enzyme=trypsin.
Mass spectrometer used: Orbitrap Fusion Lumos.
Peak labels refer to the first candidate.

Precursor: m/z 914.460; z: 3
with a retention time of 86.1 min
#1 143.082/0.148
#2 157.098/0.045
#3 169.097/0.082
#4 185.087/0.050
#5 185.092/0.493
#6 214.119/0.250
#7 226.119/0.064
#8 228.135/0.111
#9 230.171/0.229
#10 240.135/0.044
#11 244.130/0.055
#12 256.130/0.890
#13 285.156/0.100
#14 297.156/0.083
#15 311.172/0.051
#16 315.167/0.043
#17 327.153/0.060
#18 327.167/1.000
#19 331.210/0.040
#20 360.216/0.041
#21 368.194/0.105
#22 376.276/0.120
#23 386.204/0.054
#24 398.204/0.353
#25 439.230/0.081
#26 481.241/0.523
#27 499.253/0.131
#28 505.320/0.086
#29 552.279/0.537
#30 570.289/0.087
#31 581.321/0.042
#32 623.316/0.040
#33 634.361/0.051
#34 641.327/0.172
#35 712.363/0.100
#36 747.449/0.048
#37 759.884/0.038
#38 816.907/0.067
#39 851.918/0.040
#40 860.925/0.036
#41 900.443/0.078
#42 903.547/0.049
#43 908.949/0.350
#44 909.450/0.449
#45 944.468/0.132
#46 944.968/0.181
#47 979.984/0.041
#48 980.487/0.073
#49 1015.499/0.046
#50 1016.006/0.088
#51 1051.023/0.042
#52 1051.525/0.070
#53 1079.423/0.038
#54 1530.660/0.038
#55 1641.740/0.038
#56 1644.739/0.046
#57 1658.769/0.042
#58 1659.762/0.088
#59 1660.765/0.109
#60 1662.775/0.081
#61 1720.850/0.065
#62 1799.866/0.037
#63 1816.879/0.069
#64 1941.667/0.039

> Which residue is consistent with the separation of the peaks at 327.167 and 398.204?
With a residue mass of 71.037, alanine (A) matches the gap of 71.037.

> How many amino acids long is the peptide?
The peptide is 28 residues long.

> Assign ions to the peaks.
143.082 -> internal AA, 157.098 -> a2, 169.097 -> internal AP, 185.092 -> b2, 214.119 -> internal AAA, 226.119 -> internal AAT-H2O, 228.135 -> a3, 230.171 -> whole tag, 240.135 -> internal AAP, 244.130 -> internal AAT, 256.130 -> b3, 285.156 -> internal AAAA, 311.172 -> internal AAAP, 315.167 -> internal AAAT, 327.167 -> b4, 376.276 -> y1, 398.204 -> b5, 481.241 -> b6-H2O, 499.253 -> b6, 505.320 -> y2, 552.279 -> b7-H2O, 570.289 -> b7, 581.321 -> y7++, 623.316 -> b8-H2O, 634.361 -> y3, 641.327 -> b8, 712.363 -> b9, 747.449 -> y4, 759.884 -> y12++, 816.907 -> y14++, 900.443 -> y16-NH3++, 903.547 -> y5, 908.949 -> y16++, 909.450 -> y16++ isotope, 944.468 -> y17++, 944.968 -> y17++ isotope, 979.984 -> y18++, 980.487 -> y18++ isotope, 1015.499 -> y19++, 1016.006 -> y19++ isotope, 1051.023 -> y20++, 1051.525 -> y20++ isotope, 1799.866 -> y16-NH3, 1816.879 -> y16

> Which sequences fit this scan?
[+42.0106]-AAAAATAAAAAAPSGGGGGGEEERLEEK[+229.1629]
Assignment confidence: confident, 99%

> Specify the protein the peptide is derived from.
Isoform B of Methyl-CpG-binding protein 2 (Mecp2, Q9Z2D6-2), residues 2 to 29; number of other genes with the same peptide: 1.

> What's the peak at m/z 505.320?
Peak m/z 505.320 -> y2: the last 2 residues (EK), charge 1+.